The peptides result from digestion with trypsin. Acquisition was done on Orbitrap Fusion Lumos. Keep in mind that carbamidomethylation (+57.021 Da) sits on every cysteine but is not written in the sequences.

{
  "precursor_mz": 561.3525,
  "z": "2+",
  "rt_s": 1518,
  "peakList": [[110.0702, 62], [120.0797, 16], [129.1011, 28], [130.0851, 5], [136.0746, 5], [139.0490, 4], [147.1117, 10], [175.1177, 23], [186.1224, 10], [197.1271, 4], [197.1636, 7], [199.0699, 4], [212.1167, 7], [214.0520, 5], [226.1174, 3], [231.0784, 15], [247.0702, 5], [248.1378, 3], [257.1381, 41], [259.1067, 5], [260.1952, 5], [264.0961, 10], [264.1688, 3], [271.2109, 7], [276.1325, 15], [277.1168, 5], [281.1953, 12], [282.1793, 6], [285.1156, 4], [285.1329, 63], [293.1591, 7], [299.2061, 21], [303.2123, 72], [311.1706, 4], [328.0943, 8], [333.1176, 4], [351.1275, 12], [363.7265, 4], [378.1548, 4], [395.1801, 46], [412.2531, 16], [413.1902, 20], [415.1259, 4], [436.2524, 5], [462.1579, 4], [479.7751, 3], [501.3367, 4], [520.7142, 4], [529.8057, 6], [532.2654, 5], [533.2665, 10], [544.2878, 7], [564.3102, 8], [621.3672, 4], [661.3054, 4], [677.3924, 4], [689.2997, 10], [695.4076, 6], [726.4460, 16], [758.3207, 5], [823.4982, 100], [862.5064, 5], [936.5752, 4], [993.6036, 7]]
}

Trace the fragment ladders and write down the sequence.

The precursor's neutral mass is 1120.690 Da, given m/z 561.3525 and charge 2+.

We read the y series from the C-terminus, starting from water plus a proton (19.018):
y1 147.1117: +128.0939 = K
y2 260.1952: +113.0835 = L/I
y4 501.3367: +241.1415 = possibly L/I + Q (order not shown)
y6 726.4460: +225.1093 = possibly P + Q (order not shown)
y7 823.4982: +97.0522 = P
y8 936.5752: +113.0770 = L/I
y9 993.6036: +57.0284 = G
Spacing between the final y ion and MH+: 128.09 = K

b ions in order from the N-terminus, measured from a proton (1.007):
b2 186.1224: +185.1151 = possibly G + K (order not shown)
b3 299.2061: +113.0837 = L/I
b 621.3672: +322.1611 = residues left unassigned
b 862.5064: +241.1392 = possibly L/I + Q (order not shown)
The whole peptide (MH+ - H2O) lies 241.18 above the last b ion, matching possibly K + L/I (order not shown)

What the steps support is KGLP<225.1093><241.1392>LK; they leave the rest open. I and L are not distinguished.

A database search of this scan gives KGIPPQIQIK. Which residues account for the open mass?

Gap 225.1093 -> PQ (225.111)
Gap 241.1392 -> IQ (241.143)
Peptide mass: 1120.697 Da (calculated).

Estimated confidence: 99%
Marked peaks: 147.1117 [y1] | 260.1952 [y2] | 501.3367 [y4] | 726.4460 [y6] | 363.7265 [y6^2] | 823.4982 [y7] | 412.2531 [y7^2] | 936.5752 [y8] | 993.6036 [y9] | 186.1224 [b2] | 299.2061 [b3] | 621.3672 [b6] | 862.5064 [b8] | 129.1011 [y1-18] | 130.0851 [y1-17] | 281.1953 [b3-18] | 282.1793 [b3-17] | 271.2109 [a3] | 436.2524 [IPPQ internal] | 564.3102 [PPQIQ internal] | 677.3924 [PPQIQI internal]